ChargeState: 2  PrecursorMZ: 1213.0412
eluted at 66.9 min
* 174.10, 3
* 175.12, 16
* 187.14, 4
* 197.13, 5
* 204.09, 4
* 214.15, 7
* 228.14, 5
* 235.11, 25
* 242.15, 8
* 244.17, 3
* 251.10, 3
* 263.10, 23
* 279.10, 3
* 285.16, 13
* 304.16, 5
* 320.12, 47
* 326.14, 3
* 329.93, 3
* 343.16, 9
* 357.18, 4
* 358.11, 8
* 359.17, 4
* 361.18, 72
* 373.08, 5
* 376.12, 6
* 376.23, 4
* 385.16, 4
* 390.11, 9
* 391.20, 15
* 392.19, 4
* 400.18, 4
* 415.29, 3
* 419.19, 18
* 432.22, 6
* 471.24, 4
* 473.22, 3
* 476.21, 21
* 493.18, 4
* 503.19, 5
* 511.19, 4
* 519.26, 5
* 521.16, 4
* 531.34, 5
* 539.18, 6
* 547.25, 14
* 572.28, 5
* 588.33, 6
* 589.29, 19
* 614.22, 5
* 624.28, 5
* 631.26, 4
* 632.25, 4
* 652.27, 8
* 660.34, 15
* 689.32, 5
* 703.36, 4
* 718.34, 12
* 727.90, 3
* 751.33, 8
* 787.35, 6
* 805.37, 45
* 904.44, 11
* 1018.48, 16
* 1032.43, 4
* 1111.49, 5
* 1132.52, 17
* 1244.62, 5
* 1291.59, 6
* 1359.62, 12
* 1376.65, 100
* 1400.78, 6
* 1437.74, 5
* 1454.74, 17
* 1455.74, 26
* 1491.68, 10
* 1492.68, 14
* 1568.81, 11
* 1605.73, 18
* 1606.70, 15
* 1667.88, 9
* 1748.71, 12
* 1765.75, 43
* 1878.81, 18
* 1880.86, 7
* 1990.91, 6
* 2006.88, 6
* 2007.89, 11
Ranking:
* DFGVQIC(+57.02)NDPFNNVSEIDGER [firm, 99%]
PTMs: carbamidomethylation on C7; Theoretical neutral mass: 2424.0652 Da; Precursor error: +1.1 ppm; Matched intensity: 69%; Cleavages seen: 18 of 20; Measured neutral mass: 2424.068 Da
Peak identities: 175.12: y(1); 214.15: QI-CO internal; 228.14: VQ internal; 235.11: a(2); 242.15: QI internal; 263.10: b(2); 285.16: GVQ internal; 304.16: y(2); 320.12: b(3); 361.18: y(3); 390.11: C(+57.02)ND internal; 391.20: a(4); 419.19: b(4); 432.22: FGVQ internal; 473.22: PFNN internal; 476.21: y(4); 503.19: IC(+57.02)ND internal; 519.26: a(5); 547.25: b(5); 572.28: PFNNV internal; 589.29: y(5); 660.34: b(6); 718.34: y(6); 805.37: y(7); 904.44: y(8); 1018.48: y(9); 1132.52: y(10); 1359.62: y(12)-NH3; 1376.65: y(12); 1491.68: y(13); 1492.68: y(13) iso1; 1605.73: y(14); 1748.71: y(15)-NH3; 1765.75: y(15); 2006.88: y(17); 2007.89: y(17) iso1

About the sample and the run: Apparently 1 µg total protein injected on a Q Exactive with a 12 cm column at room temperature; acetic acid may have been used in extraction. The digesting enzyme was trypsin. Fragmentation used: HCD.